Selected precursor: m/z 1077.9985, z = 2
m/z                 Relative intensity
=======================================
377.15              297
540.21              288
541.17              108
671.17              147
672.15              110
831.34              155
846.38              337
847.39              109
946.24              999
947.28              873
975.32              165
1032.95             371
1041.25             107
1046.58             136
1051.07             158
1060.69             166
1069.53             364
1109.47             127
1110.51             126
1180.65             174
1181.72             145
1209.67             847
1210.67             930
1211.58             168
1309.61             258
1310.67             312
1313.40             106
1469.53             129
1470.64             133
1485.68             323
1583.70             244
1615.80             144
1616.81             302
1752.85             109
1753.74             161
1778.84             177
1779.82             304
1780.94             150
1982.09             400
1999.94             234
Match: (+229.16)-FYMC(+57.02)DYAEC(+57.02)LGILDR
Confidence in the match: 99%
Mods: a TMT 6/10/11-plex tag on the N-terminus, carbamidomethylation on C4 and carbamidomethylation on C9 | Elemental formula: C92[13C]4H144N21[15N]O28S3 | Calculated monoisotopic mass: 2153.9787 Da | Share of listed intensity explained: 46% | Bonds covered: 10 of 14 | Protein match: COP9 signalosome complex subunit 1 (PAPYR_806, A0ABQ8UWF7) | Location: 317-331 | Precursor neutral mass: 2153.982 Da | Residues whose order the peaks leave open: L10-I12, L13-R15
Peaks accounted for: 377.15 = b1 | 540.21 = b2 | 541.17 = b2 isotope | 671.17 = b3 | 831.34 = b4 | 846.38 = y7 | 847.39 = y7 isotope | 946.24 = b5 | 975.32 = y8 | 1046.58 = y9 | 1109.47 = b6 | 1180.65 = b7 | 1181.72 = b7 isotope | 1209.67 = y10 | 1309.61 = b8 | 1469.53 = b9 | 1470.64 = b9 isotope | 1615.80 = y13 | 1752.85 = b12 | 1778.84 = y14

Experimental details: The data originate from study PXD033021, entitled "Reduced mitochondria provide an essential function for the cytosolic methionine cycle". The specimen is from Paratrimastix pyriformis. Sample conditions: material: cells; tmt channels: differential centrifugation subcellular fractions (LOPIT). Digestion of the proteins employed trypsin. Mass spectrometer: Orbitrap Fusion. Fragmentation method: CID. Fragment tolerance: 0.5 m/z.